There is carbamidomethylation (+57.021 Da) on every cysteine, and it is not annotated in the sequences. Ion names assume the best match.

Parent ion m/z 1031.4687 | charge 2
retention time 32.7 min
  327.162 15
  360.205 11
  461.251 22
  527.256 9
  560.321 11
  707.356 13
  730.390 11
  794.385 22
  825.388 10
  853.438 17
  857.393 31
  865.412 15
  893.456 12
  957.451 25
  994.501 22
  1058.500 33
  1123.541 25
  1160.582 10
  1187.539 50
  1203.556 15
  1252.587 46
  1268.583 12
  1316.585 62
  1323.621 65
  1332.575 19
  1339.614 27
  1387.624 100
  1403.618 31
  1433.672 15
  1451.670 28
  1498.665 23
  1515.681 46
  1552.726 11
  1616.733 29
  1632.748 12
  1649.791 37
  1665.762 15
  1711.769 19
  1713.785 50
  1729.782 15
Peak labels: 360.205 y3 +ANR | 461.251 y4 +T | 560.321 y5 +V | 707.356 y6 +M[Oxidation] | 794.385 y7 +S | 957.451 y8 +Y | 1058.500 y9 +T | 1187.539 y10 +E | 1316.585 y11 +E | 1387.624 y12 +A | 1515.681 y13 +Q | 1616.733 y14 +T | 1729.782 y15 +P[Oxidation] | 730.390 y7-CH4SO | 893.456 y8-CH4SO | 994.501 y9-CH4SO | 1123.541 y10-CH4SO | 1252.587 y11-CH4SO | 1323.621 y12-CH4SO | 1498.665 y13-NH3 | 1552.726 y14-CH4SO | 1711.769 y15-H2O | 857.393 b8-H2O
Peptide call: AFNP[Oxidation]TQAEETYSM[Oxidation]VTANR
How sure: toss-up
Precursor neutral mass: 2060.923 Da

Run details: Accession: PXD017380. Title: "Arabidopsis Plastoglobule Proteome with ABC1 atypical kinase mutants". The sample was taken from Arabidopsis thaliana. Experimental condition: strain: Col-0; time: 2.5 weeks growth; medium: soil, 16 hour photoperiod. enzyme=trypsin. The experiment used Q Exactive as its mass spectrometer.